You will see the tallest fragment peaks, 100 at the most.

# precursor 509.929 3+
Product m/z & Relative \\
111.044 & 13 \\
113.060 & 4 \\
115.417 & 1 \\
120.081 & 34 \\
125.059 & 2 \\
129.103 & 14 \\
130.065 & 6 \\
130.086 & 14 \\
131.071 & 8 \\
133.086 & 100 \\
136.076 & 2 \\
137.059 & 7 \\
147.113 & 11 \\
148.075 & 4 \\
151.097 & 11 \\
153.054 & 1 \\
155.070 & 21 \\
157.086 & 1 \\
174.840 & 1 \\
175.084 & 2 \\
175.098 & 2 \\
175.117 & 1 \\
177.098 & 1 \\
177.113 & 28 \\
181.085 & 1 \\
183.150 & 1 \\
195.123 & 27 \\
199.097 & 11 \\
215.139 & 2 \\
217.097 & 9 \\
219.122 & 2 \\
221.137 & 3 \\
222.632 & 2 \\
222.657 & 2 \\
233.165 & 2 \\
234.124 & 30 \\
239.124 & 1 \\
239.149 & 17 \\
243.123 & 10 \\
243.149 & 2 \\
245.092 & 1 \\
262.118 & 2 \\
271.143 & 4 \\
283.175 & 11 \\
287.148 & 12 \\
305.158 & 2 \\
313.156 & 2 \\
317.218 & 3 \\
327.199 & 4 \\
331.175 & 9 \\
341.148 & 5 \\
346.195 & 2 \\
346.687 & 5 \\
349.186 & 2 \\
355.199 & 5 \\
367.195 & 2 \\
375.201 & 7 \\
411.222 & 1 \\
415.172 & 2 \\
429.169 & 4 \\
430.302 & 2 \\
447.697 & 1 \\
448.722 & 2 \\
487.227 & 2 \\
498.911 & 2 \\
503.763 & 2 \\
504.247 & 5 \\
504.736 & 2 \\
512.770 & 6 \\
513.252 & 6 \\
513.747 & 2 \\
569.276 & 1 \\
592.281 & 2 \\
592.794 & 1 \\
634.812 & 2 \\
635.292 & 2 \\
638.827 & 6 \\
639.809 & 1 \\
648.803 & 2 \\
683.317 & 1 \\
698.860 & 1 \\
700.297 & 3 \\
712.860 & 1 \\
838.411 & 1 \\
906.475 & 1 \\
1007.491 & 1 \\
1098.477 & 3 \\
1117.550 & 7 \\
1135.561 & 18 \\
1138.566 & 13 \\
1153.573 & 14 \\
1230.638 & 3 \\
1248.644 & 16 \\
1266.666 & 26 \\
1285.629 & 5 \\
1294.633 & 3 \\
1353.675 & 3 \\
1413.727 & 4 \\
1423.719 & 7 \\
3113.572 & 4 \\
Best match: NFLESVELQIGLK, carrying a calcium ion in place of two protons (+37.947 Da) at an undetermined site
Probability correct: 90%
Protein match: Ribosomal protein (BJF96_g1783, A0A2J8DSQ3) | Protein positions: 27-39 | Species: Verticillium dahliae | Observed mass: 1526.765 Da
Assignments: {"120.081": "immonium F", "129.103": "y1-H2O", "130.086": "y1-NH3", "147.113": "y1", "234.124": "a2", "245.092": "b2-NH3", "262.118": "b2", "317.218": "y3", "375.201": "b3", "430.302": "y4", "503.763": "y9-H2O++", "504.247": "b4", "512.770": "y9++", "698.860": "y12-NH3++", "1098.477": "b9", "1135.561": "y10-H2O", "1153.573": "y10", "1248.644": "y11-H2O", "1266.666": "y11", "1413.727": "y12"}

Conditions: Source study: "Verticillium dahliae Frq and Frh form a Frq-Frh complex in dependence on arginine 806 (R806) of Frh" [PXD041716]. The specimen is from Verticillium dahliae JR2. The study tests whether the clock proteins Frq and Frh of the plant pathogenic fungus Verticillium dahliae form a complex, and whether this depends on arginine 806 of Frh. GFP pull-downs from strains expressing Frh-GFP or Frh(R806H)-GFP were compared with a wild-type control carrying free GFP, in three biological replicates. Sample conditions: strain: JR2; material: mycelium; medium: simulated xylem medium; time: 2 days; extract: GFP pull-down eluate. Enzyme: trypsin. For these measurements the instrument was Q Exactive HF. The peak lists were processed by MaxQuant, which moves fragments of known charge to their 1+ m/z.